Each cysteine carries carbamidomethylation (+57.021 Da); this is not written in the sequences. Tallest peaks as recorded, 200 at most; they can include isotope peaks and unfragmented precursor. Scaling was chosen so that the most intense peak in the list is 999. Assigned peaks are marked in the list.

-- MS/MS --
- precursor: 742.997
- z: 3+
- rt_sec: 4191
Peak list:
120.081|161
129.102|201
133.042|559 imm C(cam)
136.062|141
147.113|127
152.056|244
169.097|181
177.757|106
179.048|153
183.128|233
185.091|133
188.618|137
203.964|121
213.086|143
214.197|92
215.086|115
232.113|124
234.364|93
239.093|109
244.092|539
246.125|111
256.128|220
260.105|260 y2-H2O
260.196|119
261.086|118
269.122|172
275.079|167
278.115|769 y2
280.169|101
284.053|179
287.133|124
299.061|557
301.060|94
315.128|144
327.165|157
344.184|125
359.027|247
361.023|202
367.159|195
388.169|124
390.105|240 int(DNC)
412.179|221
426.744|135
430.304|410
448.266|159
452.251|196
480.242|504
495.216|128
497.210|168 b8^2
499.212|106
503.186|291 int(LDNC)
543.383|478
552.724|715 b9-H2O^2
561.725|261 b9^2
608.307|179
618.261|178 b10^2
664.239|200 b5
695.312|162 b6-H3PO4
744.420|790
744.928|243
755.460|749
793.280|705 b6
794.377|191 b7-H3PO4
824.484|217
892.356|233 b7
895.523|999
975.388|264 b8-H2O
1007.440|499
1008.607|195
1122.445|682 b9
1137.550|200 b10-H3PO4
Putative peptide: NRS[+79.9663]PEEVTELVLDNCLCV
Probability: 0.90
Modifications: phosphorylation on S3
Chemical formula: C88H148N25O36PS2
Theoretical neutral mass: 2225.9698 Da
Backbone bonds with an ion: 7 of 17
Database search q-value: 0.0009
Protein: Acidic leucine-rich nuclear phosphoprotein 32 family member E (ANP32E, Q9BTT0)
Position in protein: 13-30
Residues whose order the peaks leave open: N1-E5, V11-L16, C17-V18

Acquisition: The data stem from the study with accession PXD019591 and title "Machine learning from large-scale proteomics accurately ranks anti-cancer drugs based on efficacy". Source species: Homo sapiens. Recorded for this sample: material: cancer cell line. Proteolysis was carried out with trypsin. The spectra were recorded on Q Exactive Plus.